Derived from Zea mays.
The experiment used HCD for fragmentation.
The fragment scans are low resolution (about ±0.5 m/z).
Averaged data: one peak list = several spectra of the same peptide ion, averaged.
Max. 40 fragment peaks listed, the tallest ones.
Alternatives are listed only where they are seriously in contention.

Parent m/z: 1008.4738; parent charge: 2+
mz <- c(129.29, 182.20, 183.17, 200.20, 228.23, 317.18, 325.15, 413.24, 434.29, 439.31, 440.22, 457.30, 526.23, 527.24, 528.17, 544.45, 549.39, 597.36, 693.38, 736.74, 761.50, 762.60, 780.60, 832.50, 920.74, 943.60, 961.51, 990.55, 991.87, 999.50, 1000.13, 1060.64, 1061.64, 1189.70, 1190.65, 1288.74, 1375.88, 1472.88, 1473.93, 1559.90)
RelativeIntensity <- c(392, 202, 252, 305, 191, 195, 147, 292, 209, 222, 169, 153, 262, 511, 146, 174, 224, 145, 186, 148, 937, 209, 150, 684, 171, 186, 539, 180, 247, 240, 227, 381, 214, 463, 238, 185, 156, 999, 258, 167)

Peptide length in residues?
Its length is 19 residues.

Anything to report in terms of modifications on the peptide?
None.

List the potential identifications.
QVNDSPSVEVEAPDDSSLK
P(correct): 0.99

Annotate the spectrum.
129.29,y1-H2O
200.20,a2
228.23,b2
325.15,b3-NH3
434.29,y4
439.31,b4-H2O
457.30,b4
526.23,b5-H2O
527.24,b5-NH3
528.17,b5-NH3 isotope
544.45,b5
549.39,y5
761.50,y7
762.60,y7 isotope
780.60,y15++
832.50,y8
943.60,y9-H2O
961.51,y9
999.50,parent-H2O++
1060.64,y10
1061.64,y10 isotope
1189.70,y11
1190.65,y11 isotope
1288.74,y12
1375.88,y13
1472.88,y14
1473.93,y14 isotope
1559.90,y15

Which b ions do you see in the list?
b2, b4 and b5.

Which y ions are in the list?
y4, y5, y7, y8, y9, y10, y11, y12, y13, y14 and y15.